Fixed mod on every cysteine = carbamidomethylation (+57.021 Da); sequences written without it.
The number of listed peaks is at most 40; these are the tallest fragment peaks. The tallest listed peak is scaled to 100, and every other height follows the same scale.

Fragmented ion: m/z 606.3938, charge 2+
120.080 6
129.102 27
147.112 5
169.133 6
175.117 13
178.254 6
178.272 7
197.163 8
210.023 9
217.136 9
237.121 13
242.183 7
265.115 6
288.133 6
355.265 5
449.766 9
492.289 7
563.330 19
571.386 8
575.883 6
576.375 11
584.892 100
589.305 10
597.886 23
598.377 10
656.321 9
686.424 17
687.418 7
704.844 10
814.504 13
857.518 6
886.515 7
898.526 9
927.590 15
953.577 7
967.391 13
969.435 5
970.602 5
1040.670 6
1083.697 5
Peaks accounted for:
  175.12 y1 +R
  571.39 y5
  686.42 y6 +D
  857.52 y7 +K[Carbamyl]
  970.60 y8 +I
  1083.70 y9 +L
  242.18 b2 +KL
  355.27 b3 +I
  953.58 y8-17
  597.89 prec-17^2
Putative peptide: KLIK[Carbamyl]DGLIIR
Confidence: 0.90
Mods: carbamylation on K4; Molecular formula: C55H102N16O14; Error: -2.6 ppm; Backbone bonds with an ion: 6 of 9; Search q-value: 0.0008; Source protein: Large ribosomal subunit protein eL19 (Rpl19, P84099); Protein positions: 43-52; Neutral mass: 1210.773 Da; Residues the ladder does not order: G6-I9

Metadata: The biological material was derived from Mus musculus. The sample: material: liver; time: adult; extract: 80S ribosome (monosome) proteins. The peptides come from proteins digested with trypsin. Mass spectrometer Orbitrap Fusion Lumos, fragmentation HCD.